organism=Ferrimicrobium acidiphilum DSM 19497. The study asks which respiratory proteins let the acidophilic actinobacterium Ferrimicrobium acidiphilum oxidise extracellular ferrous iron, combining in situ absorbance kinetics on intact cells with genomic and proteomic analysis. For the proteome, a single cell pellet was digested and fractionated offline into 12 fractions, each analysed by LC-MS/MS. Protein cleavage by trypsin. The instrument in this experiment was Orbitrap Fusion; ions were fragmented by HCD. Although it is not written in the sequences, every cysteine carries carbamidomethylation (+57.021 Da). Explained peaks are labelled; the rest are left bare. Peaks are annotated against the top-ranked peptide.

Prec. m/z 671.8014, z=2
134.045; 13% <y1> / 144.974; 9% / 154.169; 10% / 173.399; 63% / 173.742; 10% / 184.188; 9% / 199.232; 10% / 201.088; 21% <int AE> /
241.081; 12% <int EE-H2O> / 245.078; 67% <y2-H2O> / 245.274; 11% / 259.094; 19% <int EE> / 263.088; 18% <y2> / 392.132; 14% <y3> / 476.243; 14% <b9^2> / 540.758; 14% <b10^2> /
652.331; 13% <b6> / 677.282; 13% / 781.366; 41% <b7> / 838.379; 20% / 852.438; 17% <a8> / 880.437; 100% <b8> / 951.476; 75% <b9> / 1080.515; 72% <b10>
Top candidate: IAAHQMEVAEED, almost certain, 99%
Formula: C55H87N15O22S
Calculated monoisotopic mass: 1341.5871 Da
Mass error: +0.9 ppm
Matched intensity: 77%
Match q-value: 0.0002
From protein: Carbon monoxide dehydrogenase large chain (cutL1, A0A0D8FW69)
Position in protein: 576-587
Species: Ferrimicrobium acidiphilum
Measured neutral mass: 1341.588 Da